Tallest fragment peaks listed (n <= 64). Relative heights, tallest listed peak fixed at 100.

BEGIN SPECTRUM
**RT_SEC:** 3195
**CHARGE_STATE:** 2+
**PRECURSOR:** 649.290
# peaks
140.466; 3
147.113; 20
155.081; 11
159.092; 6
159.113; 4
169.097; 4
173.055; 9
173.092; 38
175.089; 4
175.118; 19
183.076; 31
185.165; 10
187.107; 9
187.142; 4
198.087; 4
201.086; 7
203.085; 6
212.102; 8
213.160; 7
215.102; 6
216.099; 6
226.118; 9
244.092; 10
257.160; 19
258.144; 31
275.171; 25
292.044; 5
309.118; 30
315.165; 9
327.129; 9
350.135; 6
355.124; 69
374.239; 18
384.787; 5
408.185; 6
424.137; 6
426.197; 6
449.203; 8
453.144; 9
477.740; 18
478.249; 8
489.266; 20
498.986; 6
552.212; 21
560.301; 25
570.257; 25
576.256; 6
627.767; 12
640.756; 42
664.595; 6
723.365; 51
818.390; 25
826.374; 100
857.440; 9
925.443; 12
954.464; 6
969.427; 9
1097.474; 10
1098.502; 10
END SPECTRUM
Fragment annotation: 147.113: y1, 275.171: y2, 374.239: y3, 489.266: y4, 560.301: y5, 723.365: y6, 826.374: y7, 925.443: y8, 201.086: b2, 257.160: y2-H2O, 258.144: y2-NH3, 576.256: y11-NH3++, 183.076: b2-H2O, 355.124: b4-H2O, 173.092: a2, 173.055: internal GD, 175.089: internal VC-CO, 187.107: internal DV-CO, 203.085: internal VC, 215.102: internal DV, 244.092: internal AGD, 350.135: internal YAD, 449.203: internal YADV, 453.144: internal CYAD
Assignment: EAGDVCYADVQK
Certainty: 99%
Mods: none
Calculated monoisotopic mass: 1296.5656 Da
Explained intensity: 59%
Bonds covered: 9 of 11
Protein match: Serine/arginine-rich splicing factor 9 (Srsf9, Q5PPI1)
Observed mass: 1296.565 Da

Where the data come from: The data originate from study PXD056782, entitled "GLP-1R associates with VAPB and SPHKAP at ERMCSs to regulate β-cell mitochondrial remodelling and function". The sample originates from Rattus norvegicus. The study asks how the activated GLP-1 receptor in pancreatic beta cells links to mitochondrial remodelling. Anti-FLAG co-immunoprecipitates from rat INS-1 832/3 cells stably expressing SNAP/FLAG-tagged human GLP-1R were analysed by label-free LC-MS/MS to define receptor interactors under vehicle versus brief agonist stimulation. Recorded for this sample: material: beta cell line (insulinoma cells); extract: anti-FLAG co-immunoprecipitate, on-bead tryptic digest. Digestion was done with trypsin. Acquisition: HCD on Q Exactive.